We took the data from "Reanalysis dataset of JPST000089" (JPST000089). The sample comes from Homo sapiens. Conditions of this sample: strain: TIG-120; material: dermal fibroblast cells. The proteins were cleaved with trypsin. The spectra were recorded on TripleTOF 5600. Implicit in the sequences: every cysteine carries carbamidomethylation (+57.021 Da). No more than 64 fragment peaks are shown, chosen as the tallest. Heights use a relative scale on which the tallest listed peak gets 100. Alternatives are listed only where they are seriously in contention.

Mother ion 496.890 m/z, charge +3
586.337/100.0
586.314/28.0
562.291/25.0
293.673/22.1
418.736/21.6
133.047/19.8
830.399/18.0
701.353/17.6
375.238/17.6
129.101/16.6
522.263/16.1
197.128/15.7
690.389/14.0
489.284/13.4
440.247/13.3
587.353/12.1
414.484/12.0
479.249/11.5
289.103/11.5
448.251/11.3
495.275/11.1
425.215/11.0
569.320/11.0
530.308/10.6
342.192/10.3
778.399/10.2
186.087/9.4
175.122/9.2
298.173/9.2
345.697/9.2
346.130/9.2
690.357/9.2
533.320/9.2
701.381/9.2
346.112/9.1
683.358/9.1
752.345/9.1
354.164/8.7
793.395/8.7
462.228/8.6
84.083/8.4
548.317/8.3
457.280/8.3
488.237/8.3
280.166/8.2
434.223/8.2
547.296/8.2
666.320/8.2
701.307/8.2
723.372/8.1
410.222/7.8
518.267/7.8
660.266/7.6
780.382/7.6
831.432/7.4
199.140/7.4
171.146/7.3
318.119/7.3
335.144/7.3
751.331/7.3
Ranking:
#1 GACGQGQEDPNSLR (firm)
Formula: C57H93N21O24S
Explained intensity: 31%
Cleavages seen: 8 of 13
Source protein: Serine protease HTRA1 (HTRA1, Q92743)
Taxon: Homo sapiens
Observed mass: 1487.648 Da
Fragment annotation:
m/z 586.337: y5
m/z 293.673: y5++
m/z 830.399: y7
m/z 701.353: y6
m/z 375.238: y3
m/z 489.284: y4
m/z 289.103: b3
m/z 569.320: y5-NH3
m/z 175.122: y1
m/z 346.112: b4
m/z 683.358: y6-H2O